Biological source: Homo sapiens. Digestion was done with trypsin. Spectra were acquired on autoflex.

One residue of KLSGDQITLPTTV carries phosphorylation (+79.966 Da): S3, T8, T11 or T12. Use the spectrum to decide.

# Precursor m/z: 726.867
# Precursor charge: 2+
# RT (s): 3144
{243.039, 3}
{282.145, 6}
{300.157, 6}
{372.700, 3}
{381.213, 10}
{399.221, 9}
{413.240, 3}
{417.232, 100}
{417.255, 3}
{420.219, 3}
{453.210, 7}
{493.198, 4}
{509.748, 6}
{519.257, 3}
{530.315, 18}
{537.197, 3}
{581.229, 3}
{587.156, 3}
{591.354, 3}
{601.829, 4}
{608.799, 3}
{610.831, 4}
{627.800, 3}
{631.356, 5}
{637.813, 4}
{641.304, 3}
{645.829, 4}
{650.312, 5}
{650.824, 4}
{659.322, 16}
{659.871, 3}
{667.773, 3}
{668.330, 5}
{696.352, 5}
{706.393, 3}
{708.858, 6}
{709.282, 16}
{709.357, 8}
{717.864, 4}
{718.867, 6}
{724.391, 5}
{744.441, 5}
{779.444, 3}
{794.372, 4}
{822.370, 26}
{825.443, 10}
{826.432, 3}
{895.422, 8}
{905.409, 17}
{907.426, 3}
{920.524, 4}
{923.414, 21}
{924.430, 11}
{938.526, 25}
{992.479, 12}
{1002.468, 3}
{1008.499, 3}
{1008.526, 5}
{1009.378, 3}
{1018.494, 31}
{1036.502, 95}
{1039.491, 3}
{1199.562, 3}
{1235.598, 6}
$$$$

Ion evidence (y6+ at 631.356, b6+ at 709.282 and b7+ at 822.370) fits S3, not T8. The fragment evidence, y4+ at 417.232, b7+ at 822.370 and b9+ at 1036.502, agrees with S3 but not with T11. On the basis of y4+ at 417.232, b7+ at 822.370 and b9+ at 1036.502, the site that fits is S3, not T12. The modification resides on S3; written in full, KLS(ph)GDQITLPTTV.

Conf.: 0.99
Assignments:
y4-H2O+ 399.221
internal-TLPT 413.240
y4+ 417.232
b8-H2O++ 453.210
b9-H2O++ 509.748
y5+ 530.315
b5+ 581.229
b11-H2O++ 608.799
y6+ 631.356
b12-H2O++ 659.322
b12++ 668.330
b6+ 709.282
precursor-H2O++ 717.864
b7-H3PO4+ 724.391
y7+ 744.441
a7+ 794.372
b7+ 822.370
b8-H3PO4+ 825.443
a8+ 895.422
b8-H2O+ 905.409
b8+ 923.414
b9-H3PO4+ 938.526
a9+ 1008.499
b9-H2O+ 1018.494
b9+ 1036.502